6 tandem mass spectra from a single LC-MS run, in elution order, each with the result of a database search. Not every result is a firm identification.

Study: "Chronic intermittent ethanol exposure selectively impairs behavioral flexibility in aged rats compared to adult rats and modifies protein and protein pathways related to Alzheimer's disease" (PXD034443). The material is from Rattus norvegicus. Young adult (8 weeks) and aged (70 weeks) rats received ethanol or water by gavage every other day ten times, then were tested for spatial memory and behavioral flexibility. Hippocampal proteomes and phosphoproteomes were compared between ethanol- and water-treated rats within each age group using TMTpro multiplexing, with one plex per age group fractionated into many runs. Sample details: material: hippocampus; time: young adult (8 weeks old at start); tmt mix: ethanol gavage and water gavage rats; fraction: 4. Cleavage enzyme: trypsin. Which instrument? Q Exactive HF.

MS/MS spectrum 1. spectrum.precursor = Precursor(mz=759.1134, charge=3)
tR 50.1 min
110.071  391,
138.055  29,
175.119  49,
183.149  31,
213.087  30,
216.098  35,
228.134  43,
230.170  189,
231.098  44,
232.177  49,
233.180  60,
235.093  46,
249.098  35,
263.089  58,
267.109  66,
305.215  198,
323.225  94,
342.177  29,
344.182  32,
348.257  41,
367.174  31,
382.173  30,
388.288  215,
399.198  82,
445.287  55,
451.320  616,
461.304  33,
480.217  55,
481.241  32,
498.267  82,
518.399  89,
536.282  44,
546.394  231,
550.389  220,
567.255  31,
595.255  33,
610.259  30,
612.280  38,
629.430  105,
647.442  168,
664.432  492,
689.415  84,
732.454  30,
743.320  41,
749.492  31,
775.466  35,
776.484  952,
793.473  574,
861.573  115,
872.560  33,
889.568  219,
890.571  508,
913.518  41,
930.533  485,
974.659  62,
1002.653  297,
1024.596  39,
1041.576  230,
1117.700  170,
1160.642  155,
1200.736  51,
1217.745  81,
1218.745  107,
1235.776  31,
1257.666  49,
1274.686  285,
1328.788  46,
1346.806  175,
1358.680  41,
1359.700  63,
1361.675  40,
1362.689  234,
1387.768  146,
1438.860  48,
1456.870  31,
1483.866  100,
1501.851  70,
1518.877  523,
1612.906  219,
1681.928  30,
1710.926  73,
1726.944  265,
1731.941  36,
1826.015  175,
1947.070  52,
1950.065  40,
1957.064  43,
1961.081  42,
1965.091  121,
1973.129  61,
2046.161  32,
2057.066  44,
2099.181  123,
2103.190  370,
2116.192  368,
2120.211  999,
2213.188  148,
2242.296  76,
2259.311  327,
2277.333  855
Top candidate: no peptide assigned

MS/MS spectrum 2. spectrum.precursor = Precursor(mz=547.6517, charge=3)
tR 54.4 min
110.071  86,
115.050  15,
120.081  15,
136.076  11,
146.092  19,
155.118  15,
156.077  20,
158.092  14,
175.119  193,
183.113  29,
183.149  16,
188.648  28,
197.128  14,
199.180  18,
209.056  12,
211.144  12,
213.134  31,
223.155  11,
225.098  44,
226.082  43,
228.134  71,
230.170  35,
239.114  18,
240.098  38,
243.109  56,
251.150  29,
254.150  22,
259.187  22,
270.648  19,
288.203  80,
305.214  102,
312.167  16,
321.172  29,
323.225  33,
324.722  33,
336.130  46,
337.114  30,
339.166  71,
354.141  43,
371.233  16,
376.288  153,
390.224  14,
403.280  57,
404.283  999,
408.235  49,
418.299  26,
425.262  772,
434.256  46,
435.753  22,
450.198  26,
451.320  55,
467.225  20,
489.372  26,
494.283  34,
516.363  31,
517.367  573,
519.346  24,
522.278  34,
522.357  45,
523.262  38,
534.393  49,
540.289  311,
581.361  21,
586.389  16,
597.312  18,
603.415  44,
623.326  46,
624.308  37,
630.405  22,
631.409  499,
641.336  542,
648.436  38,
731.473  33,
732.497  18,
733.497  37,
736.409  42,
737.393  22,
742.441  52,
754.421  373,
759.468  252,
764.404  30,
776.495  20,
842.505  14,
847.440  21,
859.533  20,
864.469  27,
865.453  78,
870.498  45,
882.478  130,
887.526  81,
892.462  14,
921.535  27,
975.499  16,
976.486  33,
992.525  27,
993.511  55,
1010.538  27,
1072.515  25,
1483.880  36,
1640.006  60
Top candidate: no peptide assigned

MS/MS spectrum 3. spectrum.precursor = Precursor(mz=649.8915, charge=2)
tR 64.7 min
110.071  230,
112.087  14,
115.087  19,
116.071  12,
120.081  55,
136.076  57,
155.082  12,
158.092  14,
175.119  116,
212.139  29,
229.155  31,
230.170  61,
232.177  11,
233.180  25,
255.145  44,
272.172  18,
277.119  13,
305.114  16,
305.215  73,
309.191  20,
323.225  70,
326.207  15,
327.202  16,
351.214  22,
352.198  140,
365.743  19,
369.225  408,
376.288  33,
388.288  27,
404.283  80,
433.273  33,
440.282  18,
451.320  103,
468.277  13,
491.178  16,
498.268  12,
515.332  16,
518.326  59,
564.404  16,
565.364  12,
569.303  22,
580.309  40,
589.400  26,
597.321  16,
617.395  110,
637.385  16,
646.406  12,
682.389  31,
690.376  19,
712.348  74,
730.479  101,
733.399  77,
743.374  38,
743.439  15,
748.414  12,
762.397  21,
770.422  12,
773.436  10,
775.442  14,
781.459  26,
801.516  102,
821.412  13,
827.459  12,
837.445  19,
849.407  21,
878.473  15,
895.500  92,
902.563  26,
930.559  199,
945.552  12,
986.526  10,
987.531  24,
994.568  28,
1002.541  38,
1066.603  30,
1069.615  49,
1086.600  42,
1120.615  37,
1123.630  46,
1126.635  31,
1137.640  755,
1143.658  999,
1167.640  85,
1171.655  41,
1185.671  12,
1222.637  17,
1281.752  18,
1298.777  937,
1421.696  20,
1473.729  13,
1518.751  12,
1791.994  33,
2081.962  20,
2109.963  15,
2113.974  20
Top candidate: (tmtpro)-VRGLAWHR
Confidence: 40%
Identified fragments:
| m/z | ion |
|---|---|
| 110.071 | imm. H |
| 112.087 | imm. R-NH3 |
| 158.092 | y1-NH3 |
| 175.119 | y1 |
| 305.215 | intact tag |
| 365.743 | b4²⁺ |
| 376.288 | a1 |
| 404.283 | b1 |
| 569.303 | y4 |
| 589.400 | a3 |
| 617.395 | b3 |
| 682.389 | y5 |
| 730.479 | b4 |
| 801.516 | b5 |
| 878.473 | y7-NH3 |
| 895.500 | y7 |
| 1298.777 | parent |

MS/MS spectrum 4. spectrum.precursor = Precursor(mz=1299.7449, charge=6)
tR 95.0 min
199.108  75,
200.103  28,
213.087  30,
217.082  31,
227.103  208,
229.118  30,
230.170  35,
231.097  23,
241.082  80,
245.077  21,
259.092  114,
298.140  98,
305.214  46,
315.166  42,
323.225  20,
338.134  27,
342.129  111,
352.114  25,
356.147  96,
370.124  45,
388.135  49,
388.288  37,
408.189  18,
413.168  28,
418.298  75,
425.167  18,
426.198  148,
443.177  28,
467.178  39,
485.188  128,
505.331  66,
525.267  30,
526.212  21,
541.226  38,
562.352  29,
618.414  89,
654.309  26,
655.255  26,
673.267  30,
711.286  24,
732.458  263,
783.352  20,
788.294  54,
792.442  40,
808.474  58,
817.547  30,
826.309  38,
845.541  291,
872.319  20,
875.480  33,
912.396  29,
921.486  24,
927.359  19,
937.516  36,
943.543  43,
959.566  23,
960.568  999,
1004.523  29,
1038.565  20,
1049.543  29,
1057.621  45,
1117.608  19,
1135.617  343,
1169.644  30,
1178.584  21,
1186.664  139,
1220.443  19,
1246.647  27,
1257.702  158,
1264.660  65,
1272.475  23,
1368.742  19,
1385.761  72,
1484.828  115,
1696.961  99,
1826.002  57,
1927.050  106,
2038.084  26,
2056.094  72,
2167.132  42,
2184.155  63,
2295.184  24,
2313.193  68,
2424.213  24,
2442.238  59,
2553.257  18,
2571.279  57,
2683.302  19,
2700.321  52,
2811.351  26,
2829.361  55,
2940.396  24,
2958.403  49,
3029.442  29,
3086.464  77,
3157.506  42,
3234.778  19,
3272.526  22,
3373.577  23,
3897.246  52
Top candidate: unassigned

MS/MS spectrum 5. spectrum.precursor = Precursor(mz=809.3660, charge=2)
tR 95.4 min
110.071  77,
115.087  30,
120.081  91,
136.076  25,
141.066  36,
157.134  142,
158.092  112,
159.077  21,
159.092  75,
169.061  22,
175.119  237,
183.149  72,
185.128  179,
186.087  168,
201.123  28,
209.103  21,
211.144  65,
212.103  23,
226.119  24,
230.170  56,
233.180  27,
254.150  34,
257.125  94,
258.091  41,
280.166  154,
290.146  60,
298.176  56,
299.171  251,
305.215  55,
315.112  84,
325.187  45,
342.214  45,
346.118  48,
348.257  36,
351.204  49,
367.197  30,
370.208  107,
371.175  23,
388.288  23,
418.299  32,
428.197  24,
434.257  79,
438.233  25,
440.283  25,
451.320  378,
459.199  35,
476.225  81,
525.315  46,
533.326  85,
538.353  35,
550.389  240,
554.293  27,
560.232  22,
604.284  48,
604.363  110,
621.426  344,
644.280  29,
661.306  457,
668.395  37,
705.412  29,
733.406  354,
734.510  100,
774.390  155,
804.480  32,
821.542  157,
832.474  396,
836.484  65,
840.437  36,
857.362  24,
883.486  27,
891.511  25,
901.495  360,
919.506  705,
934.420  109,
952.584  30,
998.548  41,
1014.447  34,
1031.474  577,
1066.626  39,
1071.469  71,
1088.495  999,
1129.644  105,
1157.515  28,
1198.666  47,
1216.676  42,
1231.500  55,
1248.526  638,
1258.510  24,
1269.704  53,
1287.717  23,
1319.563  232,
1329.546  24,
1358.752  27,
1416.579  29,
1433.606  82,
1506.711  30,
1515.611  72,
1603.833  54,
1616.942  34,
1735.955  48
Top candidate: no confident match

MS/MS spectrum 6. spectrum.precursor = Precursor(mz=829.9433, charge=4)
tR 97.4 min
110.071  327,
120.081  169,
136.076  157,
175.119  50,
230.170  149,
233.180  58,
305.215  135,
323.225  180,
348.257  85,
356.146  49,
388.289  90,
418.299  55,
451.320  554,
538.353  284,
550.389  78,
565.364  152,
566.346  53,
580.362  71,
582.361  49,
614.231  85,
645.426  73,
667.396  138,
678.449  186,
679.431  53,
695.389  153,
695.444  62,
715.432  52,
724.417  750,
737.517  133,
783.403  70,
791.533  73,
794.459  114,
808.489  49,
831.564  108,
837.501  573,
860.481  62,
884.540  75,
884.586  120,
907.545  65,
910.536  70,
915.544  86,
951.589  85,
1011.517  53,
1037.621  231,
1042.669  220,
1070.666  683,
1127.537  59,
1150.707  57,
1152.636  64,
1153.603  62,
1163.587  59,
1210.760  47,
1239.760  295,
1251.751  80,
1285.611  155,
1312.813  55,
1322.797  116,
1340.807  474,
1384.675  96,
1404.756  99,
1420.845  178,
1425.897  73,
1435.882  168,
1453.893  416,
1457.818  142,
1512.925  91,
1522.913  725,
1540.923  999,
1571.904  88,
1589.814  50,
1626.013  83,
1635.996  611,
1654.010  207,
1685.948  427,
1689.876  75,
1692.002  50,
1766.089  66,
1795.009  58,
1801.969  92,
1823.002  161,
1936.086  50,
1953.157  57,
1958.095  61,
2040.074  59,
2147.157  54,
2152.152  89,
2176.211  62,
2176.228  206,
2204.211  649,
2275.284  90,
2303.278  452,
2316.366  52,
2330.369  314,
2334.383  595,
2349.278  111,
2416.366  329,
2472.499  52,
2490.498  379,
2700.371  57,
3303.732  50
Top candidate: no reliable match